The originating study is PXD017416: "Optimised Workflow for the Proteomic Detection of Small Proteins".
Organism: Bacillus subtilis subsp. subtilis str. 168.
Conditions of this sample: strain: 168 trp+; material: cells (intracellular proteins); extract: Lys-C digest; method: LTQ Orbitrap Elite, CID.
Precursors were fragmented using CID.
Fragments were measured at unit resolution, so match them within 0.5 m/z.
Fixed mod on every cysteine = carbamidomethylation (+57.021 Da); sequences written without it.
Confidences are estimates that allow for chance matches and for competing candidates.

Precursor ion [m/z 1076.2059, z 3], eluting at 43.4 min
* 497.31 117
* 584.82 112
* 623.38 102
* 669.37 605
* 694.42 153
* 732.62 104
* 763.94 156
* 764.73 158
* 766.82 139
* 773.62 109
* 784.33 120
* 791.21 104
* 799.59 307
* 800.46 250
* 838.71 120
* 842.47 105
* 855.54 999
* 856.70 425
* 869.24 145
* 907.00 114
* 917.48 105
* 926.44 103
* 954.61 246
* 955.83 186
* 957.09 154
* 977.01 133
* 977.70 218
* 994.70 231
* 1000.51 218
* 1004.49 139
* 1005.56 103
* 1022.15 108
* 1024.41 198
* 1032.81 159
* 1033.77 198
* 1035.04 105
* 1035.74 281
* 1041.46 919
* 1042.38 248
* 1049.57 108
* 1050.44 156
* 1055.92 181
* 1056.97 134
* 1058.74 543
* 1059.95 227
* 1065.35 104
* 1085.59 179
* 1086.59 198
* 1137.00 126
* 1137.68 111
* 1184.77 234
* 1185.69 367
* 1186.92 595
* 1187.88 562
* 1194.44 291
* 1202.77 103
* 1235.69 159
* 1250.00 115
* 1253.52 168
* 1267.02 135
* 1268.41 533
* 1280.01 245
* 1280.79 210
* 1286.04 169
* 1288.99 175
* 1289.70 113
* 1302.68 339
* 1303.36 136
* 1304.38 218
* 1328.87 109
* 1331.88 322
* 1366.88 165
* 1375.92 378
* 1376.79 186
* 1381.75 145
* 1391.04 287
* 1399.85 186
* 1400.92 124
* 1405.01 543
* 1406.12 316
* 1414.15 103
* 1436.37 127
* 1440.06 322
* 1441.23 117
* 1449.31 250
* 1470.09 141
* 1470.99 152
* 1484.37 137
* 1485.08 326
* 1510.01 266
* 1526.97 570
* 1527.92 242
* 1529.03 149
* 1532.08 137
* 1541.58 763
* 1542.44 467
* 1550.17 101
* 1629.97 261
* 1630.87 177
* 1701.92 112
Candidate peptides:
1) VIQRGDADVMVTGGTEAPLTRMSFAGFSANK (almost certain, 99%)
Elemental formula: C138H224N40O45S2
Mass error: +1.5 ppm
Matched intensity: 30%
Protein: 3-oxoacyl-[acyl-carrier-protein] synthase 2 (fabF, O34340)
Residues: 177-207
Organism: Bacillus subtilis
Assigned peaks: 497.31 [b4] | 623.38 [y6] | 669.37 [b6] | 694.42 [y7] | 799.59 [y15^2] | 855.54 [b8] | 856.70 [b8+i] | 954.61 [b9] | 1022.15 [y20^2] | 1085.59 [b10] | 1184.77 [b11] | 1186.92 [y23^2] | 1280.01 [y25^2] | 1302.68 [b25^2] | 1381.75 [b14-H2O] | 1399.85 [b14] | 1400.92 [b14+i] | 1405.01 [b27^2] | 1526.97 [y14] | 1527.92 [y14+i] | 1629.97 [b16] | 1630.87 [b16+i]